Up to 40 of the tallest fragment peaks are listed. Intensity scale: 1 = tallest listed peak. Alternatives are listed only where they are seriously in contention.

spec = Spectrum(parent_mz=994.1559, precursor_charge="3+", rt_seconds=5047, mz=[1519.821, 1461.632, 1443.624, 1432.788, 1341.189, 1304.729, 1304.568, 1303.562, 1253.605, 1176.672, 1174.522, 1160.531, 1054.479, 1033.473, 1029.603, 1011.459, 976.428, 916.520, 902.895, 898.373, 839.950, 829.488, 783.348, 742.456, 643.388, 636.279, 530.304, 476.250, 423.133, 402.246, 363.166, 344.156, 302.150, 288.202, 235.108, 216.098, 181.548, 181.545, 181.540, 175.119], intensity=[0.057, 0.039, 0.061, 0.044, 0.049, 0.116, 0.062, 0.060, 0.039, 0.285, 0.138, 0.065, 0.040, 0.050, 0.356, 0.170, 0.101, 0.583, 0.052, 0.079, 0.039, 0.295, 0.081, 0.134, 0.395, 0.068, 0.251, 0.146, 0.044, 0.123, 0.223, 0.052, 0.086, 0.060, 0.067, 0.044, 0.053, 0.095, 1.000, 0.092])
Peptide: AYQIC[Carbamidomethyl]FDLYESASQQFLSSVIQNLR
Reliability: near certain
Modifications: carbamidomethylation on C5
Monoisotopic mass: 2979.4437 Da
Precursor mass error: +0.7 ppm
Explained intensity: 71%
Cleavages seen: 22 of 24
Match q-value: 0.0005
From protein: 26S proteasome non-ATPase regulatory subunit 1 (PSMD1, Q99460)
Measured neutral mass: 2979.446 Da
Peak annotations: 916.520 is y8; 643.388 is y5; 1029.603 is y9; 829.488 is y7; 1176.672 is y10; 530.304 is y4; 363.166 is b3; 1011.459 is b8; 476.250 is b4; 1174.522 is b9; 742.456 is y6; 402.246 is y3; 1304.729 is y11; 175.119 is y1; 783.348 is b6; 898.373 is b7; 636.279 is b5; 235.108 is b2; 1304.568 is b10 isotope; 1443.624 is b12-H2O; 1303.562 is b10; 288.202 is y2; 1519.821 is y13; 344.156 is internal-SQQ; 1432.788 is y12; 216.098 is internal-SQ; 423.133 is internal-C[Carbamidomethyl]FD; 1461.632 is b12

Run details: Sample: Homo sapiens. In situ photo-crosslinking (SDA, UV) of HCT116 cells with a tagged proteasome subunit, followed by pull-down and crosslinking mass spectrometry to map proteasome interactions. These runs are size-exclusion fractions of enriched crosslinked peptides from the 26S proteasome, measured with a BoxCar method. Cleaved with trypsin. Source instrument: Orbitrap Eclipse.